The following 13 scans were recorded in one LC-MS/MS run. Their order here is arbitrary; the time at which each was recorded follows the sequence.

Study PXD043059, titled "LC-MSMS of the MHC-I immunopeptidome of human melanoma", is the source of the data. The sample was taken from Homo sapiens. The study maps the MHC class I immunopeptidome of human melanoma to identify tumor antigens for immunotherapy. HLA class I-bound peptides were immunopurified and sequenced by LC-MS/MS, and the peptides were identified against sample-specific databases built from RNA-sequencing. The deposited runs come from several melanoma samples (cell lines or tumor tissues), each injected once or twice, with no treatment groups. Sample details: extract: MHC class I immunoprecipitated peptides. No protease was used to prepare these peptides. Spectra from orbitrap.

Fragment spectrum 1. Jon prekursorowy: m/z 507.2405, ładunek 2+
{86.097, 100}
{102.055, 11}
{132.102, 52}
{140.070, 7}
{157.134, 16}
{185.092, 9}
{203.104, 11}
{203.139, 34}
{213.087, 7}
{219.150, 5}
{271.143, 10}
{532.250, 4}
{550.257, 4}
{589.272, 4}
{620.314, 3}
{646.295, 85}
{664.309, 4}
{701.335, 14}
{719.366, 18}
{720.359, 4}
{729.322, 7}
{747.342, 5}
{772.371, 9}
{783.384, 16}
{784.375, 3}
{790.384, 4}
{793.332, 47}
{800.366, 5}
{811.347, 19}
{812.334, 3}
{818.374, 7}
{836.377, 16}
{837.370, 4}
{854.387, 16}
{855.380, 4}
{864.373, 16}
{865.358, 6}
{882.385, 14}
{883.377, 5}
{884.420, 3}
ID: ETYRGGM(+15.99)AI
Conf.: 99%
Peak labels:
86.097: L/I immonium
646.295: b6-18
132.102: y1
793.332: b7-18
203.139: y2
811.347: b7
854.387: a8
864.373: b8-18
783.384: y7
882.385: b8
102.055: a1
203.104: a2
213.087: b2-18
865.358: b8-17
747.342: b7-64
664.309: b6
550.257: b4
589.272: b5-18
532.250: b4-18
620.314: y6
884.420: y8
Retention time: 36.8 min

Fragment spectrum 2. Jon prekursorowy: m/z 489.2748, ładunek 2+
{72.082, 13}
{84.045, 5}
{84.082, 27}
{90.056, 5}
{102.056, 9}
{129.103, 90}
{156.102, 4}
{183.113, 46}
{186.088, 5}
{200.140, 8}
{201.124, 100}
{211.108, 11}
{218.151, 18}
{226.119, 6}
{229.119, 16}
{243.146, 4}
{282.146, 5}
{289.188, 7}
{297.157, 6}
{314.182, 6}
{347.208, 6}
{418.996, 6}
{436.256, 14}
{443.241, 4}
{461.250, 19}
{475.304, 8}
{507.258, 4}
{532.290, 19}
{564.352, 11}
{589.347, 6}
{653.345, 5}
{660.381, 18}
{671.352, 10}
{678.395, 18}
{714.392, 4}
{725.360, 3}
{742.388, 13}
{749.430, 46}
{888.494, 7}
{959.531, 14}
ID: EVANKFAKA
Conf.: 99%
Peak labels:
201.124: a2
749.430: y7
84.082: K-17 immonium
461.250: int(ANKF)
678.395: y6
218.151: y2
229.119: b2
436.256: y4
742.388: b7-18
72.082: V immonium
564.352: y5
211.108: b2-18
671.352: b6-18
102.056: a1
200.140: y2-18
475.304: int(KFAK)
289.188: y3
888.494: b8
314.182: int(ANK)
347.208: int(KFA)
282.146: b3-18
90.056: y1
84.045: E-18 immonium
186.088: int(AN)
243.146: int(NK)
Retention time: 28.4 min

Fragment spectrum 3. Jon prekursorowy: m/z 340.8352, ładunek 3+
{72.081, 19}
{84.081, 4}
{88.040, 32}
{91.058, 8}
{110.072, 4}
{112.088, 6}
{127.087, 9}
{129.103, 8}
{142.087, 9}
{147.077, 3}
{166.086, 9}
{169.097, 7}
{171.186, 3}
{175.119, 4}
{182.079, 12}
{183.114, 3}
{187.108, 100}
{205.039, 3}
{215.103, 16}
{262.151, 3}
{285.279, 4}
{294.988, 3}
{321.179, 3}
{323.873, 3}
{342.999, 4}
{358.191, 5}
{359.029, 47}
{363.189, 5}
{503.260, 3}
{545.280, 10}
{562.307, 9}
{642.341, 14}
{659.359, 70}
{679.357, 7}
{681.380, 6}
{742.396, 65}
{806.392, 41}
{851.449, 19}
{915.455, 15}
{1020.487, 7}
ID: DVM(+15.99)PSGRSR
Conf.: 99%
Peak labels:
187.108: a2
659.359: y6
742.396: y7-64
806.392: y7
88.040: a1
72.081: V immonium
215.103: b2
545.280: y5-17
562.307: y5
1020.487: parent
112.088: R-17 immonium
175.119: y1
321.179: y6-18^2
262.151: y2
Retention time: 15.4 min

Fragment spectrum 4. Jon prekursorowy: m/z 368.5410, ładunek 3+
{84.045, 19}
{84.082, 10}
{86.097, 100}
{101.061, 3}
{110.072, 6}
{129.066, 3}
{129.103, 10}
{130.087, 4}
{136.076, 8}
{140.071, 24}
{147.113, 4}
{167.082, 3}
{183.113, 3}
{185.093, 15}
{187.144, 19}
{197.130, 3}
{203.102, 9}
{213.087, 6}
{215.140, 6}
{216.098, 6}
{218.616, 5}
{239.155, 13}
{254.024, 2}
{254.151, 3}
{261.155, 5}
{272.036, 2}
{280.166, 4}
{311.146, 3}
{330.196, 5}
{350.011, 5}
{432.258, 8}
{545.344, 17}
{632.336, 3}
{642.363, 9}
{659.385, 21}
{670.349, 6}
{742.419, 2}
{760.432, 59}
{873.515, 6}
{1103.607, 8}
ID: ETITNIREK
Conf.: 99%
Peak labels:
86.097: L/I immonium
760.432: y6
659.385: y5
187.144: int(TI-28)
84.045: E-18 immonium
545.344: y4
84.082: K-17 immonium
129.103: y1-18
203.102: a2
642.363: y5-17
1103.607: parent
432.258: y3
215.140: int(TI)
873.515: y7
213.087: b2-18
216.098: int(TN)
330.196: y5^2
147.113: y1
130.087: y1-17
254.151: y6^3
197.130: int(TI-18)
742.419: y6-18
Retention time: 32.8 min

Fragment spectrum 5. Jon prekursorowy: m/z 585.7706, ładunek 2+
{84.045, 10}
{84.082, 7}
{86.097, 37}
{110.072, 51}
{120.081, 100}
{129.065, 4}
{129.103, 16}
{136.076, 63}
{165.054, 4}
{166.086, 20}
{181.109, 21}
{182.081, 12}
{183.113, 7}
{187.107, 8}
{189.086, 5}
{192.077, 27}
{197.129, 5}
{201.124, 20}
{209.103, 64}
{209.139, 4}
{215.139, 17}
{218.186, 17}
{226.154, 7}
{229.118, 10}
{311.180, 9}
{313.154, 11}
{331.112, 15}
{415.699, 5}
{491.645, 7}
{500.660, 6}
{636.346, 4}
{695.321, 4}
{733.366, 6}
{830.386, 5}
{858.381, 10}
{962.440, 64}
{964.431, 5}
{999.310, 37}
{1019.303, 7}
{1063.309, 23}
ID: AHNDRTYFF
Conf.: 99%
Peak labels:
120.081: F immonium
962.440: y7
209.103: b2
136.076: Y immonium
110.072: H immonium
181.109: a2
166.086: y1
313.154: y2
858.381: b7
733.366: y5
830.386: y6-18
415.699: y6-18^2
695.321: b6
Retention time: 59.3 min

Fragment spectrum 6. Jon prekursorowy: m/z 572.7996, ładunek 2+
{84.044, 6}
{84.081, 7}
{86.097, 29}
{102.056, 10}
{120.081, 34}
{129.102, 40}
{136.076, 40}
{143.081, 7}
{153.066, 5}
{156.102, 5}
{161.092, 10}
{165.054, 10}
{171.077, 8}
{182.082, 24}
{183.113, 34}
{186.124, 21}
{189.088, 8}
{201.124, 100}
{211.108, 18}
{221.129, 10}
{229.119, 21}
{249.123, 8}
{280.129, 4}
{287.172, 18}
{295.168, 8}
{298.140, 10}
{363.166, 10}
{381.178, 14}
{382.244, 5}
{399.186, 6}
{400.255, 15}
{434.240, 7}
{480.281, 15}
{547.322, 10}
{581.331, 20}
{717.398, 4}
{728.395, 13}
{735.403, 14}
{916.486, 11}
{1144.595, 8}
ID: EVSTFTGKLY
Conf.: 99%
Peak labels:
201.124: a2
136.076: Y immonium
120.081: F immonium
86.097: L/I immonium
182.082: y1
229.119: b2
186.124: int(GK)
581.331: y5
287.172: int(TGK)
211.108: b2-18
480.281: y4
400.255: int(TGKL)
728.395: y6
916.486: y8
161.092: int(ST-28)
221.129: int(TF-28)
298.140: b3-18
102.056: a1
1144.595: parent
171.077: int(ST-18)
295.168: y2
189.088: int(ST)
249.123: int(TF)
84.081: K-17 immonium
434.240: int(FTGK)
84.044: E-18 immonium
399.186: b4-18
Retention time: 66.2 min

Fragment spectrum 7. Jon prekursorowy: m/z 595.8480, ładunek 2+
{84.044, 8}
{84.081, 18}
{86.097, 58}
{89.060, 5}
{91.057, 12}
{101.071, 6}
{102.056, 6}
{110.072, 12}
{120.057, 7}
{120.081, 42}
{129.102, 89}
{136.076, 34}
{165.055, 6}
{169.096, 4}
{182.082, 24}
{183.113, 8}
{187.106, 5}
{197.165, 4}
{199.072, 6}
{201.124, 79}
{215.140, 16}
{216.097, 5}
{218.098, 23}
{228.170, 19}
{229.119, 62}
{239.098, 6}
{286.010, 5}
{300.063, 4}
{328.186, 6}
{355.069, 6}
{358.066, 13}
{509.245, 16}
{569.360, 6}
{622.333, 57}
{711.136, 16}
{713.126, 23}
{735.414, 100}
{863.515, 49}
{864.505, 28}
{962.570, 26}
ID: DIVKLINGRY
Conf.: 99%
Peak labels:
735.414: y6
201.124: a2
229.119: b2
86.097: L/I immonium
622.333: y5
863.515: y7
136.076: Y immonium
962.570: y8
182.082: y1
228.170: int(VK)
84.081: K-17 immonium
509.245: y4
328.186: b3
569.360: b5
Retention time: 70.7 min

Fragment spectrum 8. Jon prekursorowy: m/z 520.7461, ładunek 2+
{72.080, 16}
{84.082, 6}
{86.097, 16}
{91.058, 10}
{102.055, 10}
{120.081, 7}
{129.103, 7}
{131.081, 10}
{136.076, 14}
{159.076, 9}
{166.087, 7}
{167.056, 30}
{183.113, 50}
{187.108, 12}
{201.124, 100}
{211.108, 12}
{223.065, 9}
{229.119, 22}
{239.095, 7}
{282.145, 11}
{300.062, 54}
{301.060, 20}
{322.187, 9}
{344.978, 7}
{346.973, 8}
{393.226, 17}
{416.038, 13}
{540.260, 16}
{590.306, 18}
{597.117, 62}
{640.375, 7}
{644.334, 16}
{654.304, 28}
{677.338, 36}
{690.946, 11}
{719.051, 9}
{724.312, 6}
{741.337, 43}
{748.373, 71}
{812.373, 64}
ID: EVASNM(+15.99)ARF
Conf.: 99%
Peak labels:
201.124: a2
748.373: y7-64
812.373: y7
741.337: y6
677.338: y6-64
654.304: y5
229.119: b2
590.306: y5-64
393.226: y3
540.260: y4
72.080: V immonium
211.108: b2-18
282.145: b3-18
131.081: int(AS-28)
102.055: a1
159.076: int(AS)
322.187: y2
120.081: F immonium
166.087: y1
724.312: y6-17
Retention time: 39.4 min

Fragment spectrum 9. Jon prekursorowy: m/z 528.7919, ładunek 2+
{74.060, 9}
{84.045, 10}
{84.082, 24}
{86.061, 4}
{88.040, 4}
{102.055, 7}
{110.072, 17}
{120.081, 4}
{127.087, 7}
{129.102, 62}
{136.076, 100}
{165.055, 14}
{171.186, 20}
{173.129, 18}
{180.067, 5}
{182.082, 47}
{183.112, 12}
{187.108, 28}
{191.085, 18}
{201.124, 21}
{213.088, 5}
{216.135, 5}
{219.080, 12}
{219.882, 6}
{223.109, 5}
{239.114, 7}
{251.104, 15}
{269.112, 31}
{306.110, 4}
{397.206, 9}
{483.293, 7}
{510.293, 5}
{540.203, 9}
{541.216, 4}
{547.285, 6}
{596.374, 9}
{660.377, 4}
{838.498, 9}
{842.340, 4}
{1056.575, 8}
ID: M(+15.99)ASKILKSY
Conf.: 99%
Peak labels:
136.076: Y immonium
182.082: y1
269.112: y2
84.082: K-17 immonium
191.085: a2
251.104: y2-18
219.080: b2
838.498: y7
397.206: y3
596.374: b6-64
1056.575: parent
483.293: b5-64
547.285: b5
216.135: int(SK)
510.293: y4
306.110: b3
660.377: b6
Retention time: 36.4 min

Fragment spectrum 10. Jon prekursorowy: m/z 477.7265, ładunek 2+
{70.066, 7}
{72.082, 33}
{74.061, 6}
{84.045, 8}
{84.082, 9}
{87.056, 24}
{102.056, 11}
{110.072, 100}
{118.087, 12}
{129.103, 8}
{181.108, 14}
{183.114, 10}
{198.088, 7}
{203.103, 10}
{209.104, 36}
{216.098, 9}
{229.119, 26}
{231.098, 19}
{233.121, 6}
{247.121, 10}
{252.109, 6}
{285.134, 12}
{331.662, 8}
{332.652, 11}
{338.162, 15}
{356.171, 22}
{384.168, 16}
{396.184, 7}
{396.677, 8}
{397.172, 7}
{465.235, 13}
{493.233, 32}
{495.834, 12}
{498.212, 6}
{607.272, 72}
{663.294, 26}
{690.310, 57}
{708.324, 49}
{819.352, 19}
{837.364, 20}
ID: HAFHNTEV
Conf.: 99%
Peak labels:
110.072: H immonium
607.272: b5
690.310: b6-18
708.324: b6
209.104: b2
72.082: V immonium
493.233: b4
229.119: y2-18
87.056: N immonium
356.171: b3
837.364: b7
819.352: b7-18
231.098: int(TE)
338.162: b3-18
181.108: a2
465.235: a4
118.087: y1
285.134: int(FH)
102.056: E immonium
203.103: int(TE-28)
247.121: b4^2
216.098: int(NT)
84.045: E-18 immonium
198.088: int(NT-18)
252.109: int(HN)
74.061: T immonium
Retention time: 26.7 min

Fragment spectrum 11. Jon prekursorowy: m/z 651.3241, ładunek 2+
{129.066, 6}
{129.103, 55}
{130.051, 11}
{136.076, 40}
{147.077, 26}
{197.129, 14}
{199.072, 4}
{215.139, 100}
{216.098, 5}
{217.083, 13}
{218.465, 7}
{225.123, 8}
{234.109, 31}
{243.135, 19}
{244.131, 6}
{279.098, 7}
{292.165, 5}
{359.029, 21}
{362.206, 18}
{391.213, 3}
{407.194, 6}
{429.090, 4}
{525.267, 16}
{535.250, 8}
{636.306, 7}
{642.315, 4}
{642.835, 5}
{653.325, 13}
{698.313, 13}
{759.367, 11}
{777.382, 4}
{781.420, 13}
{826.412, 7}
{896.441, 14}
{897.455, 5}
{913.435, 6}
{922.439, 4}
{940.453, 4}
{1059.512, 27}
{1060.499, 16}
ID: EIYDKQYKSQ
Conf.: 99%
Peak labels:
215.139: a2
136.076: Y immonium
234.109: y2
1059.512: y8
147.077: y1
243.135: b2
362.206: y3
525.267: y4
896.441: y7
217.083: y2-17
781.420: y6
653.325: y5
759.367: b6-18
130.051: y1-17
535.250: int(YDKQ)
225.123: b2-18
636.306: y5-17
279.098: int(YD)
129.066: y1-18
244.131: int(DK)
407.194: int(YDK)
292.165: int(YK)
216.098: y2-18
922.439: b7-18
777.382: b6
940.453: b7
642.315: parent-18^2
391.213: y6^2
Retention time: 29.8 min

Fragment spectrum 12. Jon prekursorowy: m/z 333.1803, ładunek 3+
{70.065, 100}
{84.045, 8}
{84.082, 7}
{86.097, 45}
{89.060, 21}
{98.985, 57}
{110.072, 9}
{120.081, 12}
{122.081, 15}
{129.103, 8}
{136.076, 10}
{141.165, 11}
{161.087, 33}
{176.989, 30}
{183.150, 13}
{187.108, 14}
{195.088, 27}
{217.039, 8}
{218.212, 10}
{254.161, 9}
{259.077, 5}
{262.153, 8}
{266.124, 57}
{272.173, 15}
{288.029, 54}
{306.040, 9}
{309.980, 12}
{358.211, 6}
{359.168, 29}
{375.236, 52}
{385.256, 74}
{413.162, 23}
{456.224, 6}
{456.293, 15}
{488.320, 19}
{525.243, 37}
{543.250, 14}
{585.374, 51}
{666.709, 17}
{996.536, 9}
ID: GHAM(+15.99)PIRSL
Conf.: 99%
Peak labels:
70.065: P immonium
266.124: b3
375.236: y3
585.374: y5
86.097: L/I immonium
195.088: b2
413.162: b4
488.320: y4
110.072: H immonium
358.211: y3-17
Retention time: 36.1 min

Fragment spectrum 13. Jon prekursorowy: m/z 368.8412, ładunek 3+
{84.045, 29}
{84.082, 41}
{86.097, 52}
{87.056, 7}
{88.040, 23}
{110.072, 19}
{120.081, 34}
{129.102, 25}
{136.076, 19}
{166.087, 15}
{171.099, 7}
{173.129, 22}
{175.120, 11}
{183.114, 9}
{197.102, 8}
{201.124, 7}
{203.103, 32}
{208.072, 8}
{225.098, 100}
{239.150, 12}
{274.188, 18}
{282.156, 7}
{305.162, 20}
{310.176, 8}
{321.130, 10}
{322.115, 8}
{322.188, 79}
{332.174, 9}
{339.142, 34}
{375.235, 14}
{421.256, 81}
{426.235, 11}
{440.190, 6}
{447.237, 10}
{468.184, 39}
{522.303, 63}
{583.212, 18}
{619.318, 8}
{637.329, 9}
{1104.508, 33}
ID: SHNEDTVRF
Conf.: 99%
Peak labels:
225.098: b2
421.256: y3
322.188: y2
522.303: y4
468.184: b4
339.142: b3
120.081: F immonium
1104.508: parent
84.045: E-18 immonium
88.040: D immonium
173.129: int(TV-28)
305.162: y2-17
110.072: H immonium
583.212: b5
166.087: y1
321.130: b3-18
183.114: int(TV-18)
637.329: y5
619.318: y5-18
197.102: a2
322.115: b3-17
201.124: int(TV)
87.056: N immonium
440.190: a4
Retention time: 38.7 min